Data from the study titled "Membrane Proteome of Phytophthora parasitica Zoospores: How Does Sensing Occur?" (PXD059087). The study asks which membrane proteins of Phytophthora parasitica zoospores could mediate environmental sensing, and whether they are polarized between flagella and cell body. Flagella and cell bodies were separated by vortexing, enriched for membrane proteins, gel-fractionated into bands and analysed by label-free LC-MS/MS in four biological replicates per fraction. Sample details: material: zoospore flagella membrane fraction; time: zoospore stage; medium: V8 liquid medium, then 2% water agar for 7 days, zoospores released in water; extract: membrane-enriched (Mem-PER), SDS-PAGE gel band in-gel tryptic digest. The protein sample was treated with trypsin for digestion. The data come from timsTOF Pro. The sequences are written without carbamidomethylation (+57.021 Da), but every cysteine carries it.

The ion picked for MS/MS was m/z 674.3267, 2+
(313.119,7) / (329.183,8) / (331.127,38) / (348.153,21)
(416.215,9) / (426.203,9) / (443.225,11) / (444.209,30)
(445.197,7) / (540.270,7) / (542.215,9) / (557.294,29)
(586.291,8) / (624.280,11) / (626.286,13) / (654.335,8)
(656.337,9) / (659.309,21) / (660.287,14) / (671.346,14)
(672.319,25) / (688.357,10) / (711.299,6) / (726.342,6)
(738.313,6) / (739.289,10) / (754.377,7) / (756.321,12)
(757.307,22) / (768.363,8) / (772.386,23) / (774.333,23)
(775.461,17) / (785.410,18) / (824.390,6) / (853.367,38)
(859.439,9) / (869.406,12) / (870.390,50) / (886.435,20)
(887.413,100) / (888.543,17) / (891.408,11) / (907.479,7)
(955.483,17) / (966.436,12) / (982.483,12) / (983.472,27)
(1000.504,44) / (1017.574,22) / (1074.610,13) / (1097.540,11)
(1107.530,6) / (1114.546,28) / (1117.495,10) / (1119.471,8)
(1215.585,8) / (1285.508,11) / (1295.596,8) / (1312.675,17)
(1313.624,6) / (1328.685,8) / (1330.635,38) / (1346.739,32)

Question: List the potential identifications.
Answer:
#1 NTDIDTNLINTN | secure, 99%

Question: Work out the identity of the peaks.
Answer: 313.119: b3-H2O, 329.183: TNL internal, 331.127: b3, 348.153: y3, 416.215: a4, 426.203: b4-H2O, 443.225: y4-H2O, 444.209: b4, 445.197: TDID internal, 542.215: b5-NH3, 557.294: y5-NH3, 660.287: b6, 671.346: y6-NH3, 688.357: y6, 756.321: b7-H2O, 757.307: b7-NH3, 772.386: y7-NH3, 774.333: b7, 869.406: b8-H2O, 870.390: b8-NH3, 886.435: y8-H2O, 887.413: b8, 982.483: b9-H2O, 983.472: b9-NH3, 1000.504: b9, 1114.546: b10, 1215.585: b11